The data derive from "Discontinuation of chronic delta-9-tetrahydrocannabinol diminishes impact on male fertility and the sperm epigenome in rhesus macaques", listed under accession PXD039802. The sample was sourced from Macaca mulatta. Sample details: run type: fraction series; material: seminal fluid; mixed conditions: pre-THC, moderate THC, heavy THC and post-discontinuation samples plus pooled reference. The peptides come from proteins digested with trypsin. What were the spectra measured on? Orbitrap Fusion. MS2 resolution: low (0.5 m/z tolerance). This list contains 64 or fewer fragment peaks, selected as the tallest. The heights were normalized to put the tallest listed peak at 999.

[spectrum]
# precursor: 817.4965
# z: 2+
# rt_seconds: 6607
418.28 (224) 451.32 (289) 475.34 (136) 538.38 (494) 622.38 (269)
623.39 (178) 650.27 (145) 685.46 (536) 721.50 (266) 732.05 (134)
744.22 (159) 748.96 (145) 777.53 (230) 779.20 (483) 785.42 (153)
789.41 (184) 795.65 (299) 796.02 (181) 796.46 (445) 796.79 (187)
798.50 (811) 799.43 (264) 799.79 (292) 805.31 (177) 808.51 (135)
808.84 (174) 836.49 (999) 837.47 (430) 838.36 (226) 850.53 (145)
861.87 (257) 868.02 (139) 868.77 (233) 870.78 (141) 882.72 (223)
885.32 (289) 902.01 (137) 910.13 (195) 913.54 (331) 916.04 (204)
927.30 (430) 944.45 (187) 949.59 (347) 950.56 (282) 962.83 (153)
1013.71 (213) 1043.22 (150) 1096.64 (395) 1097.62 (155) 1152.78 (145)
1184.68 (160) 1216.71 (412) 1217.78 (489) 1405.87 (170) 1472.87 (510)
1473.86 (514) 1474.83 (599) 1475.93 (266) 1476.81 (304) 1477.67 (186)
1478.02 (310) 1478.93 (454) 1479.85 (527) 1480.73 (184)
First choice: [TMTpro]-LGFVDLFSK[TMTpro] (99%)
PTMs: a TMTpro tag on the N-terminus and a TMTpro tag on K9
Elemental formula: C66[13C]14H126N12[15N]4O19
Calculated mass: 1632.9736 Da
Error: +2.9 ppm
Backbone bonds with an ion: 8 of 8
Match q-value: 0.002
Stretches of unproven order: none
Fragment matches:
b(1)	418.28
y(1)	451.32
b(2)	475.34
y(2)	538.38
b(3)	622.38
y(3)	685.46
b(4)	721.50
y(4)	798.50
y(4) isotope	799.43
b(5)	836.49
b(5) isotope	837.47
y(5)	913.54
b(6)	949.59
b(7)	1096.64
b(7) isotope	1097.62
y(8)	1216.71